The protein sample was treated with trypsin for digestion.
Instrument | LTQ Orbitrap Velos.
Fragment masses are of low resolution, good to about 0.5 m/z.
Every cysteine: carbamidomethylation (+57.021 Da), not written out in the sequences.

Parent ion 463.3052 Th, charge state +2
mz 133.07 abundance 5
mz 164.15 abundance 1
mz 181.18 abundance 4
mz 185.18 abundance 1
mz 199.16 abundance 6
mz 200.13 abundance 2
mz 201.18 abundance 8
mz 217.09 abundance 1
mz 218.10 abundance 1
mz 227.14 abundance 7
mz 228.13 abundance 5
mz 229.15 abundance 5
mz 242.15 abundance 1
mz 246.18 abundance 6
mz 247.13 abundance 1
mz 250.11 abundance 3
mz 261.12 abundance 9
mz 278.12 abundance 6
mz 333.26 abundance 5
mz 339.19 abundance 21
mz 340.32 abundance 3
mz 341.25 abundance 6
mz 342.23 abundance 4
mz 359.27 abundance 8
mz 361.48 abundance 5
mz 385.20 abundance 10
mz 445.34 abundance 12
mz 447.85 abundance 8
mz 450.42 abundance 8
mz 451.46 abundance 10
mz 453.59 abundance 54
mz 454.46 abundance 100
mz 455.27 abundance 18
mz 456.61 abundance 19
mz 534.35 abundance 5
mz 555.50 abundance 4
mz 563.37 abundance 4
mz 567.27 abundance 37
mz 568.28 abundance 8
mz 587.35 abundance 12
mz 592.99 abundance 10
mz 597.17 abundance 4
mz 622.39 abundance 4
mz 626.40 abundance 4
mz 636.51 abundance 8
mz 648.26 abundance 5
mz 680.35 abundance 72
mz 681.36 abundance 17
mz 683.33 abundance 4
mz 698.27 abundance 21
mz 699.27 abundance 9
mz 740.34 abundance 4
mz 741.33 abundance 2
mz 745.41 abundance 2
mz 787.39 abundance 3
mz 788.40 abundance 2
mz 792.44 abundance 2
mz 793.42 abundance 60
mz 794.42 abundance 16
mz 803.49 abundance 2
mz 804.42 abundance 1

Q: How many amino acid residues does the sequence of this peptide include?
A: 8 amino acid residues.

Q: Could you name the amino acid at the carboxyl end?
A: It is arginine (R).

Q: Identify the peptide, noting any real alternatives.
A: K[Label:2H(4)]LILDSAR[Label:13C(6)], 99%

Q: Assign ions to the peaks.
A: 181.18 y1 | 229.15 b2-NH3 | 246.18 b2 | 339.19 y3 | 341.25 b3-H2O | 359.27 b3 | 454.46 parent-H2O++ | 567.27 y5 | 568.28 y5 iso1 | 587.35 b5 | 680.35 y6 | 681.36 y6 iso1 | 745.41 b7 | 793.42 y7 | 794.42 y7 iso1

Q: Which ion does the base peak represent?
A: m/z 454.46 = parent-H2O++; the whole peptide after loss of water.

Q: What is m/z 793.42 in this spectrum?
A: Ion: y7. m/z: 793.42. Corresponds to the last 7 residues (LILDSAR), charge 1+.